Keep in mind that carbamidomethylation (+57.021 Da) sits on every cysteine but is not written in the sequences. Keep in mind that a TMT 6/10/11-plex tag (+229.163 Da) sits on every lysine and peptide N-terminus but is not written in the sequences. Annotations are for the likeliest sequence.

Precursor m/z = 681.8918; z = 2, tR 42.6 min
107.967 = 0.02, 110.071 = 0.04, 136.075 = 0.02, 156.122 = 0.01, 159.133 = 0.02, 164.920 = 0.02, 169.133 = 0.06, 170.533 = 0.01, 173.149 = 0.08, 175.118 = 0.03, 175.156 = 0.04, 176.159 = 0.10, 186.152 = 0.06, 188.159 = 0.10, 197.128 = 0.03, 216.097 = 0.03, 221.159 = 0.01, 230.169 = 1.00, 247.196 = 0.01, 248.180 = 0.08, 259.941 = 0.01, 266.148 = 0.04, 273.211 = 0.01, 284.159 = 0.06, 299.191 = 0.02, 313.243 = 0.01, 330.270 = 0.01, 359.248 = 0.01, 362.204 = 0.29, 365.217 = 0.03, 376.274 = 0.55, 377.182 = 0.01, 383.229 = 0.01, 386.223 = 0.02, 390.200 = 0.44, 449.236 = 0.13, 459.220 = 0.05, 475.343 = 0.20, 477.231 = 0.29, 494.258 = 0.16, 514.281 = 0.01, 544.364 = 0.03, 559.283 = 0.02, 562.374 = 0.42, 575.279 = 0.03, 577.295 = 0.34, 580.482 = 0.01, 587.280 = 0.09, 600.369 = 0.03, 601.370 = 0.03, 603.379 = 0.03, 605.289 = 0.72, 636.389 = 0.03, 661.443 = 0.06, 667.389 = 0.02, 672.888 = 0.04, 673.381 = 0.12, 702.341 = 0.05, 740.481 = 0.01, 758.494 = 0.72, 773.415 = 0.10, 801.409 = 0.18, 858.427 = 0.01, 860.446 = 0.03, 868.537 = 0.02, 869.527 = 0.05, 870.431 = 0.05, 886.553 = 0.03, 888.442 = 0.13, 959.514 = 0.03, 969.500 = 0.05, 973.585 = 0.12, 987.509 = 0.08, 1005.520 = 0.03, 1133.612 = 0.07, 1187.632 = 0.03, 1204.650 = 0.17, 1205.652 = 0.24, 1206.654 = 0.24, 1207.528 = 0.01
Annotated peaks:
  376.274 y1 +K
  475.343 y2 +V
  562.374 y3 +S
  661.443 y4 +V
  758.494 y5 +P
  886.553 y6 +Q
  973.585 y7 +S
  390.200 b1 +C
  477.231 b2 +S
  605.289 b3 +Q
  702.341 b4 +P
  801.409 b5 +V
  888.442 b6 +S
  987.509 b7 +V
  359.248 y1-NH3
  544.364 y3-H2O
  740.481 y5-H2O
  868.537 y6-H2O
  869.527 y6-NH3
  459.220 b2-H2O
  587.280 b3-H2O
  870.431 b6-H2O
  969.500 b7-H2O
  362.204 a1
  449.236 a2
  577.295 a3
  773.415 a5
  860.446 a6
  959.514 a7
  672.888 prec-H2O^2
  673.381 prec-NH3^2
  169.133 int PV-CO
  197.128 int PV
  216.097 int SQ
  266.148 int PVS-H2O
  284.159 int PVS
  383.229 int PVSV
  230.169 tag ion
Top hit: CSQPVSVK
Estimated confidence: 0.99
Chemical formula: C53[13C]8H105N13[15N]2O17S | Theoretical neutral mass: 1361.7743 Da | Cleavages seen: 7 of 7 | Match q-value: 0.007

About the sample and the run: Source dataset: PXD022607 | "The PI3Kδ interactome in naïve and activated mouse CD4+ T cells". The biological material was derived from Mus musculus. Affinity purification of biotin-tagged PI3K p110δ from primary mouse CD4+ T cells, compared with control purifications from BirA-only mice, identifies the p110δ interactome. Purifications from unstimulated and TCR-stimulated cells were compared, and the interactome of naïve CD4+ T cells was compared with that of IL-2-expanded T cell blasts. Three independent experiments were TMT10plex-labelled and pooled. Conditions of this sample: material: CD4+ T cell blasts; extract: streptavidin affinity purification; mixed: p110δ-AviTag vs control pull-down, unstimulated vs TCR-stimulated. Peptides were generated by digestion with trypsin. The instrument was Q Exactive Plus, and the fragmentation method was HCD.